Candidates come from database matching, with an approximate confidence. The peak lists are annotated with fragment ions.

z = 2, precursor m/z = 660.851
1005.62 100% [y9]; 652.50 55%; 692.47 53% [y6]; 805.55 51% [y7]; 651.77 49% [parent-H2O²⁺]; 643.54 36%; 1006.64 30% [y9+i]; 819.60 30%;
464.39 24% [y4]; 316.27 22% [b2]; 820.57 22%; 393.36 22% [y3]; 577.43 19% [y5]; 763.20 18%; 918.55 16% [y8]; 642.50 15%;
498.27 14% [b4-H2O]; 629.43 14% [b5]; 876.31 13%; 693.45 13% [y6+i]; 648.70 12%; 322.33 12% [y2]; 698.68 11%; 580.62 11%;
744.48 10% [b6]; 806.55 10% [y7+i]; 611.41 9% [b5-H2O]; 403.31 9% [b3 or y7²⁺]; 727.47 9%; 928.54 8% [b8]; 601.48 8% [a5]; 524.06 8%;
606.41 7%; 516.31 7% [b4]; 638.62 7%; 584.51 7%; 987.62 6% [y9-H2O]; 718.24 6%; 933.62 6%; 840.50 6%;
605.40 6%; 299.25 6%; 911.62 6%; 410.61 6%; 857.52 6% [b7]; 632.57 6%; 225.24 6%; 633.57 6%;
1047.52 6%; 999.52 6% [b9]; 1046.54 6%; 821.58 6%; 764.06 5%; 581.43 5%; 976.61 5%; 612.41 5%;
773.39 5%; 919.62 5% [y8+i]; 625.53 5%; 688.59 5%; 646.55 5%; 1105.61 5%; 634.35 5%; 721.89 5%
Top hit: WESLIDLAAFR - confident
Mods: none; Intensity explained: 57%; Backbone bonds with an ion: 8 of 10

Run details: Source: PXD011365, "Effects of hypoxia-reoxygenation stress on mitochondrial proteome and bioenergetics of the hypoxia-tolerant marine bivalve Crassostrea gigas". The sample under study is from Magallana gigas. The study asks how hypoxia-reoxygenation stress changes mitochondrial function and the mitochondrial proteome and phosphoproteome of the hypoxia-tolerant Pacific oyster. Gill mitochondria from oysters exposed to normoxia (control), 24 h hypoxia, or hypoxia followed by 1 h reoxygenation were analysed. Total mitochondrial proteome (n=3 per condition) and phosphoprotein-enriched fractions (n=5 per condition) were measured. Conditions of this sample: material: gill mitochondria; extract: phosphoprotein-enriched mitochondrial proteins. Proteolysis: trypsin. Low-resolution MS/MS; allow 0.5 m/z on fragment masses.